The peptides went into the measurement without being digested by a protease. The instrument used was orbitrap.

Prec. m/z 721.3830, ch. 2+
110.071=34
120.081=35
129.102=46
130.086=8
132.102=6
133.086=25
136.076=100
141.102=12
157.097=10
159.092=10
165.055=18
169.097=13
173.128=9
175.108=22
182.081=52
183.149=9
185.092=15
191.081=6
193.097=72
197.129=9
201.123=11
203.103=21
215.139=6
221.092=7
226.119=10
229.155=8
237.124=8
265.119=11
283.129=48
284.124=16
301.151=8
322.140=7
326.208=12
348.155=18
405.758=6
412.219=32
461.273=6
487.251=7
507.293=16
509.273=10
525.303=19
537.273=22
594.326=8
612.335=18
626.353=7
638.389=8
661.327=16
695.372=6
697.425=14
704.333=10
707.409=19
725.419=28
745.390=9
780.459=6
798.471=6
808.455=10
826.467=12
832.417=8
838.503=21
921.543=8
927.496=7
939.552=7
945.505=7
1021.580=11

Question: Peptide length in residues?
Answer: 13 residues.

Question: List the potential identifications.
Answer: GYPADKISILTTY 0.99

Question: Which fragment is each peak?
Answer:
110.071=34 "?"
120.081=35 "?"
129.102=46 "?"
130.086=8 "?"
132.102=6 "?"
133.086=25 "?"
136.076=100 "imm(Y)"
141.102=12 "?"
157.097=10 "?"
159.092=10 "?"
165.055=18 "?"
169.097=13 "?"
173.128=9 "?"
175.108=22 "?"
182.081=52 "y1"
183.149=9 "?"
185.092=15 "?"
191.081=6 "?"
193.097=72 "a2"
197.129=9 "?"
201.123=11 "?"
203.103=21 "?"
215.139=6 "?"
221.092=7 "b2"
226.119=10 "?"
229.155=8 "?"
237.124=8 "?"
265.119=11 "y2-H2O"
283.129=48 "y2"
284.124=16 "internal PAD"
301.151=8 "?"
322.140=7 "?"
326.208=12 "?"
348.155=18 "?"
405.758=6 "?"
412.219=32 "internal PADK"
461.273=6 "y8-NH3^2+"
487.251=7 "?"
507.293=16 "?"
509.273=10 "?"
525.303=19 "internal PADKI"
537.273=22 "?"
594.326=8 "?"
612.335=18 "internal PADKIS"
626.353=7 "?"
638.389=8 "?"
661.327=16 "?"
695.372=6 "?"
697.425=14 "?"
704.333=10 "?"
707.409=19 "?"
725.419=28 "?"
745.390=9 "b7"
780.459=6 "?"
798.471=6 "?"
808.455=10 "?"
826.467=12 "?"
832.417=8 "b8"
838.503=21 "?"
921.543=8 "?"
927.496=7 "b9-H2O"
939.552=7 "?"
945.505=7 "b9"
1021.580=11 "?"